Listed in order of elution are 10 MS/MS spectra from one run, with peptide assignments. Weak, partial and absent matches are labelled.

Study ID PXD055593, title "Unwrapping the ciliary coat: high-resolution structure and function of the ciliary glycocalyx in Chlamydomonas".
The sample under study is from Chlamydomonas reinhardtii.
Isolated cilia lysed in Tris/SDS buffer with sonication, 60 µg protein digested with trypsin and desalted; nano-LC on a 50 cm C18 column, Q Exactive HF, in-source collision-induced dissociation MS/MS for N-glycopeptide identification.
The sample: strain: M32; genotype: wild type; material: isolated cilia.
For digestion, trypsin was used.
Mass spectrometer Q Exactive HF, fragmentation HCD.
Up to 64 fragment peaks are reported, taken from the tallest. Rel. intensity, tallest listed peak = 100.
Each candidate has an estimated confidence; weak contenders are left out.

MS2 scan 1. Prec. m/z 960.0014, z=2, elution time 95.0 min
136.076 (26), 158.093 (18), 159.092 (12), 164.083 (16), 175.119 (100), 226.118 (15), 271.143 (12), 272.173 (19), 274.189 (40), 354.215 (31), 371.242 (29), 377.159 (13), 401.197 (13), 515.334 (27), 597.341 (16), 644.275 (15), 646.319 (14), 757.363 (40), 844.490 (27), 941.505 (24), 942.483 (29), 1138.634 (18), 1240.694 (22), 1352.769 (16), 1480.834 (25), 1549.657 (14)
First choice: AGN[Deamidated]GHGALTGVGSLQPEPVR with an M+1 precursor (medium) or AGNGHGALTGVGSLQPEPVR with an M+2 precursor (very low)
The 1 Da shift has two readings: isotope or deamidation.
From protein: Cilia- and flagella-associated protein 69 ARM repeats domain-containing protein (CHLRE_03g168200v5, A0A2K3DWV9)
Protein positions: 733-752
Peaks accounted for (top candidate): y1 at 175.119 | y2 at 274.189 | y3 at 371.242 | y5 at 597.341 | y11 at 1138.634 | y13 at 1352.769 | y15 at 1480.834 | y1-NH3 at 158.093 | y3-NH3 at 354.215

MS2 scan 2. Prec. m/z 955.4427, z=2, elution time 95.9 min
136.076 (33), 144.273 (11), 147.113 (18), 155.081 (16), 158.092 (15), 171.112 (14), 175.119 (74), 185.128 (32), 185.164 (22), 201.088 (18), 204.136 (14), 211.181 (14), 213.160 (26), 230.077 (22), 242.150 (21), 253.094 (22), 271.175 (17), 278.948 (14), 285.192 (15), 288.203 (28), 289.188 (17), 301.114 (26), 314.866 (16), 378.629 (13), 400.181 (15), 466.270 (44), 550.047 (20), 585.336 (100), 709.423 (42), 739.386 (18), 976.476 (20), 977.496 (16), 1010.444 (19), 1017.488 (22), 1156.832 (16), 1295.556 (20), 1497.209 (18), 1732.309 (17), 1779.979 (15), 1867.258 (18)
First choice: VANDLTYDYDAAVEGHR with an M+1 precursor (medium)
Peaks accounted for: y1 at 175.119 | y7 at 739.386 | y9 at 1017.488 | y11 at 1295.556 | b2 at 171.112 | b4 at 400.181 | y1-NH3 at 158.092 | internal AAV at 242.150 | internal AND at 301.114 | imm Y at 136.076

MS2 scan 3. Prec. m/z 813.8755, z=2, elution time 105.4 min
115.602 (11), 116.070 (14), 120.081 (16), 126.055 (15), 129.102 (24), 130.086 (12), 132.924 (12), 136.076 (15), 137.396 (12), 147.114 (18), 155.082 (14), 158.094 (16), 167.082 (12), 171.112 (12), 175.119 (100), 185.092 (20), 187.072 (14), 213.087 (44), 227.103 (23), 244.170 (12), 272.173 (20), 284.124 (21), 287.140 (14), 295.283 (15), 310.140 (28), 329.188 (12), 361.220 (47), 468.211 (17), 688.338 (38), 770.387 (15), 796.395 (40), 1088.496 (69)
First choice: PPDASAPSTDAGEAAGGR (medium)
Peaks accounted for: y1 at 175.119 | y8 at 688.338 | y12 at 1088.496 | b3 at 310.140 | b5 at 468.211 | y1-NH3 at 158.094 | internal PDA at 284.124

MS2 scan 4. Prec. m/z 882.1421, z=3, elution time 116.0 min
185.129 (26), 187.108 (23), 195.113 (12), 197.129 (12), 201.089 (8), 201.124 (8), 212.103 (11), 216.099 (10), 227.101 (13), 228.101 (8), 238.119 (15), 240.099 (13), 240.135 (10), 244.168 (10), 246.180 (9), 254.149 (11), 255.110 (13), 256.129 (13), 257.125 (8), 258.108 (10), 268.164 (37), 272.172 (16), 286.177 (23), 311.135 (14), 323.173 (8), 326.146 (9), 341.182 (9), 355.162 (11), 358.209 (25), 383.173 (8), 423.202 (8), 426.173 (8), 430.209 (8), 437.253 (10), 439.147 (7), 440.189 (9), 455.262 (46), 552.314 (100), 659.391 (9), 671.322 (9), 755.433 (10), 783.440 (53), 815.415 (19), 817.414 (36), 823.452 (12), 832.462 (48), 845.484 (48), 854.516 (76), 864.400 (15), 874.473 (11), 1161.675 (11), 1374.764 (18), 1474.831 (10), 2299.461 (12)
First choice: SVGNTAEQQAALVGGVGMKPPVPPPGGK with an M+1 precursor (low)
Peaks accounted for: y4 at 358.209 | y5 at 455.262 | y6 at 552.314 | y9 at 845.484 | y15 at 1374.764 | b2 at 187.108 | y4-NH3 at 341.182 | internal PGG at 212.103

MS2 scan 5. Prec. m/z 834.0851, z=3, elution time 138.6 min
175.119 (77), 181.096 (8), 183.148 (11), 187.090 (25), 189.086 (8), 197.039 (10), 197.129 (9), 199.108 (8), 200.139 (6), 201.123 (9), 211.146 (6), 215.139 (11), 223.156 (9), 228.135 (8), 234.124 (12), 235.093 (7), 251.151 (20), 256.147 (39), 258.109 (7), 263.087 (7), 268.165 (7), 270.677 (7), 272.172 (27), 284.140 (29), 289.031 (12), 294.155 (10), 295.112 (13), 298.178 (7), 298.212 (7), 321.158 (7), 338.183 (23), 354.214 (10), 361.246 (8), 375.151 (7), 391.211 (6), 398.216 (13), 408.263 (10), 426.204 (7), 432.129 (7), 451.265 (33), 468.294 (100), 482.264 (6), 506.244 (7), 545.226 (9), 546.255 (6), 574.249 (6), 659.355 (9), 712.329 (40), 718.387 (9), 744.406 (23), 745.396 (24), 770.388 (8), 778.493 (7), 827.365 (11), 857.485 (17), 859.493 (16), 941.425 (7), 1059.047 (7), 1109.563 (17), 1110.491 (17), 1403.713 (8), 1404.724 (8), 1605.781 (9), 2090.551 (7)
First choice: PWTAEPGRPLVSVPWDGTSEYR (fairly high)
From protein: Uncharacterized protein (CHLRE_17g724400v5, A8J6L0)
Protein positions: 172-193
Peaks accounted for: y1 at 175.119 | y2 at 338.183 | y6 at 712.329 | y7 at 827.365 | y9 at 1110.491 | y14 at 1605.781 | b2 at 284.140 | b14(2+) at 744.406 | y2-NH3 at 321.158 | a2 at 256.147 | internal GTSE at 375.151

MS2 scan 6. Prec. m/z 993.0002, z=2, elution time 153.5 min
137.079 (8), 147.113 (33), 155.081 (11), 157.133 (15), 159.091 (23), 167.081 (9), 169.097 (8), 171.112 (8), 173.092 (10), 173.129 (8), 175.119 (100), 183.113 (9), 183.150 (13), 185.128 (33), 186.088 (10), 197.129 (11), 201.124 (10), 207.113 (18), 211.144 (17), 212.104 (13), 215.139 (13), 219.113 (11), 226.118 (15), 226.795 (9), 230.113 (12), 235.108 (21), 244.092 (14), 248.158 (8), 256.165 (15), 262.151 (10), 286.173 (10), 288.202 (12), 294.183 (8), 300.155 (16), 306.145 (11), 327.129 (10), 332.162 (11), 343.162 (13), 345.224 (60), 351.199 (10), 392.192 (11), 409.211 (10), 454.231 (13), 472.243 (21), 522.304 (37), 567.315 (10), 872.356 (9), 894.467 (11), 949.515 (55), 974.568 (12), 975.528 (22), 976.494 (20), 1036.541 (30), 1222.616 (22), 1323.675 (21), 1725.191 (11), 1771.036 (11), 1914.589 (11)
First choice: YAANELTWGSLYVGDGLR (fairly high)
From protein: Radial spoke head protein 9 homolog (RSP9, Q27YU5)
Protein positions: 244-261
Cleavage: one end was not made by the enzyme
Peaks accounted for: y1 at 175.119 | y2 at 288.202 | y3 at 345.224 | y10 at 1036.541 | y11 at 1222.616 | y12 at 1323.675 | b2 at 235.108 | b3 at 306.145 | a2 at 207.113 | internal GDGL at 343.162 | imm W at 159.091

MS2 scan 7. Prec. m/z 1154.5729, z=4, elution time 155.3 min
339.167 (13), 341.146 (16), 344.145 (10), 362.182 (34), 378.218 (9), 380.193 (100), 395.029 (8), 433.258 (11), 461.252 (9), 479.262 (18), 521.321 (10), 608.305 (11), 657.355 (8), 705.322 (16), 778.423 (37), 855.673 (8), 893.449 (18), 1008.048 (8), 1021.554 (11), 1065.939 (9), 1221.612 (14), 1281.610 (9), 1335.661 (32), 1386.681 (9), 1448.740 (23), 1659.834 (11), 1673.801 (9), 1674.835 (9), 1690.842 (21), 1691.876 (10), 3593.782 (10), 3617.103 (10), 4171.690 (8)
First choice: EHLVEDLETGSSPNEFHAYTIALEQLNQINAEKDQEAFKR with an M+1 precursor (low) or EHLVEDLETGSSPN[Deamidated]EFHAYTIALEQLNQINAEKDQEAFKR (very low)
The 1 Da shift has two readings: isotope or deamidation.
Peaks accounted for (top candidate): y4 at 521.321 | y6 at 778.423 | y7 at 893.449 | y8 at 1021.554 | y10 at 1221.612 | y11 at 1335.661 | y12 at 1448.740 | y14 at 1690.842 | b3 at 380.193 | b4 at 479.262 | b5 at 608.305 | y3-NH3 at 433.258 | b3-H2O at 362.182 | b4-H2O at 461.252 | b6-H2O at 705.322 | internal PNE at 341.146 | internal VED at 344.145

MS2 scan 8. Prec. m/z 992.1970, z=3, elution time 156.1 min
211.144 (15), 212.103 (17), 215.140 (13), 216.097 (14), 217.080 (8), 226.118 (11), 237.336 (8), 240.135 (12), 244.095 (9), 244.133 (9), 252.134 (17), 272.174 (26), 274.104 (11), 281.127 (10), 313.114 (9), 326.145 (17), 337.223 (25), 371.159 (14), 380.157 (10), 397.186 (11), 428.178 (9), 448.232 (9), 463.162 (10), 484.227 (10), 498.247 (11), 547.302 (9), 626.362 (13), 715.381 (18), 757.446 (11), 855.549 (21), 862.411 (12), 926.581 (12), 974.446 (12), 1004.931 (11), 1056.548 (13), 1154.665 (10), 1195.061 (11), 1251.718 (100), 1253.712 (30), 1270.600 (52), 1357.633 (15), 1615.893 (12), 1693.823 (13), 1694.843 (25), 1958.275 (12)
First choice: RPTAEVGTGSGAADSPGPIPGGNAGALAAALLR with an M+2 precursor (low)
Peaks accounted for: y9 at 855.549 | y10 at 926.581 | y13 at 1154.665 | y14 at 1251.718 | y14(2+) at 626.362 | b14 at 1270.600 | b15 at 1357.633 | b11-H2O(2+) at 498.247 | internal PGG at 212.103 | internal GTG at 216.097 | internal PGP at 252.134 | internal ADS at 274.104 | internal PGGN at 326.145 | internal ADSP at 371.159 | internal PGGNA at 397.186

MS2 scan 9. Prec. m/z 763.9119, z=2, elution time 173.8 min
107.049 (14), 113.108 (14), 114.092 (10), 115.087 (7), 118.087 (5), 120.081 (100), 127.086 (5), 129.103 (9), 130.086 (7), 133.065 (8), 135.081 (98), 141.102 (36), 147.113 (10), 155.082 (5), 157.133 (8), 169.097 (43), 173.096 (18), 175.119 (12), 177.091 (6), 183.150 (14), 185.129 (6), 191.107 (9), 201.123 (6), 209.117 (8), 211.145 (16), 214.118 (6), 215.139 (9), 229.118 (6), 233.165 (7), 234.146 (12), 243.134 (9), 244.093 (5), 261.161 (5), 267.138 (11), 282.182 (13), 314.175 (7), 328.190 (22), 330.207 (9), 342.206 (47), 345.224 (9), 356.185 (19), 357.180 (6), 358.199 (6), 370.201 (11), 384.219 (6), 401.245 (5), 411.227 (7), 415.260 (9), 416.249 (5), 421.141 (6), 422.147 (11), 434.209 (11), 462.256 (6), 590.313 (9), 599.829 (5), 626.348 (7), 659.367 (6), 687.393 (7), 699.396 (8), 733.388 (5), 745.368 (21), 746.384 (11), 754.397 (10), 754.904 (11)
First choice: PALEEAAAALQDLSK (high)
Cleavage: one end was not made by the enzyme
Peaks accounted for: y1 at 147.113 | y2 at 234.146 | y4 at 462.256 | y5 at 590.313 | b2 at 169.097 | b3 at 282.182 | b4 at 411.227 | y1-H2O at 129.103 | y1-NH3 at 130.086 | y3-NH3 at 330.207 | a2 at 141.102 | prec-H2O(2+) at 754.904

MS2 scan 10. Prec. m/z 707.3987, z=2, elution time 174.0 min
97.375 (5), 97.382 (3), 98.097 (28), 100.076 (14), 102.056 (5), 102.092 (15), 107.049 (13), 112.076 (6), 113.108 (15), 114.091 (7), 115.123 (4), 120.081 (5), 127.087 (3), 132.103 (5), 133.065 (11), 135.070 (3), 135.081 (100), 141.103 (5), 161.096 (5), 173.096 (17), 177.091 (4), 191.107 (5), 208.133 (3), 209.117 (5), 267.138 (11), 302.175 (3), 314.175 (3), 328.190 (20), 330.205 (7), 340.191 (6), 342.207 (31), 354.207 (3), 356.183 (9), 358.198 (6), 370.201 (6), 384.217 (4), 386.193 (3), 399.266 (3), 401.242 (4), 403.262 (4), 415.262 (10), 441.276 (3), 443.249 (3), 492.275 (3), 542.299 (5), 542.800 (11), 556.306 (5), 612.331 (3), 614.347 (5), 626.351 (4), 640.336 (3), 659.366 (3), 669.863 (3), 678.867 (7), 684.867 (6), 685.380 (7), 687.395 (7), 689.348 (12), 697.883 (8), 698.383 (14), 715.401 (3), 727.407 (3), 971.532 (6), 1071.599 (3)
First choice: no confident match